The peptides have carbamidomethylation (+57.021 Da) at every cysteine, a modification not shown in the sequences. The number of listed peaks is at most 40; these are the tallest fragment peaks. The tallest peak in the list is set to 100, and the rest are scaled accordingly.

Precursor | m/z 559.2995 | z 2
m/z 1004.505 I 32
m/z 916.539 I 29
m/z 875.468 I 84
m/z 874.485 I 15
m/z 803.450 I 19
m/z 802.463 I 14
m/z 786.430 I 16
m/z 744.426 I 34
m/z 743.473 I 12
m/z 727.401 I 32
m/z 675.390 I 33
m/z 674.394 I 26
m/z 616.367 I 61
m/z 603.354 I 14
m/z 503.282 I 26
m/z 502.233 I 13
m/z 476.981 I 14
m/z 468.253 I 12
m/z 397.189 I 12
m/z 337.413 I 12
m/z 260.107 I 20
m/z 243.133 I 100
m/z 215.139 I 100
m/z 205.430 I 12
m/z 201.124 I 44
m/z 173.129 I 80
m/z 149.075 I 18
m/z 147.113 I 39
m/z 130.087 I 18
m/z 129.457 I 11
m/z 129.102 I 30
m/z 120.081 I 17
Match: LEMQIENLK
Match confidence: 99%
Modifications: none; Intensity explained: 59%; Cleavages seen: 6 of 8; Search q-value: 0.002; Order not fixed by the main ion series: E6-L8
Ion assignments: 129.102 is y1-H2O, 130.087 is y1-NH3, 147.113 is y1, 215.139 is a2, 243.133 is b2, 260.107 is int. MQ, 502.233 is b4, 503.282 is y4, 616.367 is y5, 727.401 is y6-NH3, 744.426 is y6, 875.468 is y7, 1004.505 is y8

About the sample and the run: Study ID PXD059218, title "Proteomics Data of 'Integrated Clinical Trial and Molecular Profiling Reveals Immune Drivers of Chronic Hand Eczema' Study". The sample was obtained from Homo sapiens. Conditions of this sample: material: skin. Protease for the digest: trypsin. How were the spectra acquired? On Orbitrap Exploris 480, using HCD.